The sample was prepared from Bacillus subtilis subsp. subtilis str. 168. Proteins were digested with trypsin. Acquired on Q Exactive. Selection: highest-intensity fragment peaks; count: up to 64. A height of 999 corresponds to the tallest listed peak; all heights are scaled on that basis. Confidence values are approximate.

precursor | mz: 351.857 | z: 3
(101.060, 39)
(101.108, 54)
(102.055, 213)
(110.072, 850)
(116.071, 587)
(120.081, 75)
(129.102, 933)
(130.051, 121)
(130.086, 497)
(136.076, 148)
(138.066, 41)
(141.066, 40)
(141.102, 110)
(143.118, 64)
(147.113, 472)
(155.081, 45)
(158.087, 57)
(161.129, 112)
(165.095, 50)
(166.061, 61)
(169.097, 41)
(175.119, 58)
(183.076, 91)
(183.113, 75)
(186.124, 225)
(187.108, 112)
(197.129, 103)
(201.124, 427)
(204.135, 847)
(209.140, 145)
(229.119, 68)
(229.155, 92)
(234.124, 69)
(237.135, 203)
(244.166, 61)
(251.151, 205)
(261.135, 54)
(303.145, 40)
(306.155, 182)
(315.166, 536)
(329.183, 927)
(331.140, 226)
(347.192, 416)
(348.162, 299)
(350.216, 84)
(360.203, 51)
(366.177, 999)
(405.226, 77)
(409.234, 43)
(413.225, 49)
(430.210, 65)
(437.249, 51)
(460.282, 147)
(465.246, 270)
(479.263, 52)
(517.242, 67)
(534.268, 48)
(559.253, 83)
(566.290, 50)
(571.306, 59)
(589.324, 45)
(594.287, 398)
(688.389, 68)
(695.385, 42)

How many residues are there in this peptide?
Residue count: 9.

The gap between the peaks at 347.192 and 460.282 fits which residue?
The two peaks differ by 113.090; this matches leucine or isoleucine (L/I), residue mass 113.084.

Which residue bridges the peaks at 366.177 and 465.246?
Taking the difference yields 99.069, in agreement with valine (V), residue mass 99.068.

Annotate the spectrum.
y1 +K (147.113), y2 +G (204.135), y3 +E[Methyl] (347.192), y4 +I (460.282), y5 +E (589.324), y6 +V (688.389), y7++ +H (413.225), b2 +DL (229.119), b3 +H (366.177), b4 +V (465.246), b5 +E (594.287), y1-H2O (129.102), y1-NH3 (130.086), y2-H2O (186.124), y2-NH3 (187.108), y3-H2O (329.183), y3-H2O++ (165.095), y5-H2O (571.306), a2 (201.124), a4 (437.249), a5 (566.290), int. HV-CO (209.140), int. HV (237.135), int. LH (251.151), int. LHV (350.216), int. LHVE (479.263), imm. K (101.108), imm. E (102.055), imm. H (110.072)

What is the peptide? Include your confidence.
DLHVEIE[Methyl]GK
Confidence in the match: probable